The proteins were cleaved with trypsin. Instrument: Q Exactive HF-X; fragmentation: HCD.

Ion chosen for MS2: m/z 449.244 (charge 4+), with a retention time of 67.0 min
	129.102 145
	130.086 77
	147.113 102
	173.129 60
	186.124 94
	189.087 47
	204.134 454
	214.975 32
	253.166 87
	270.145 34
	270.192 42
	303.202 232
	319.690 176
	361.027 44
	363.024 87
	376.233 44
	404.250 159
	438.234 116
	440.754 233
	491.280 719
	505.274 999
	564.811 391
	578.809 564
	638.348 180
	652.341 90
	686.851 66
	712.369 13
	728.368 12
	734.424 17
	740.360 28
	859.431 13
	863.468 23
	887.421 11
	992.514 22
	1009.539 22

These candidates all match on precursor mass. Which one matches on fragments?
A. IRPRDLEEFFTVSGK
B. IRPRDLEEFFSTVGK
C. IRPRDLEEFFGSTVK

Select B (IRPRDLEEFFSTVGK).

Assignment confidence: confident, 99%
What each peak is:
505.27 b8++
491.28 y5
578.81 b9++
204.13 y2
440.75 b7++
303.20 y3
638.35 y6
319.69 b5++
404.25 y4
129.10 y1-H2O
147.11 y1
186.12 y2-H2O
652.34 b10++
253.17 b2-NH3
130.09 y1-NH3
686.85 b11-H2O++
189.09 internal ST
376.23 b6++
270.19 b2
740.36 internal PRDLEE
863.47 b7-NH3
1009.54 b8
992.51 b8-NH3
734.42 b6-NH3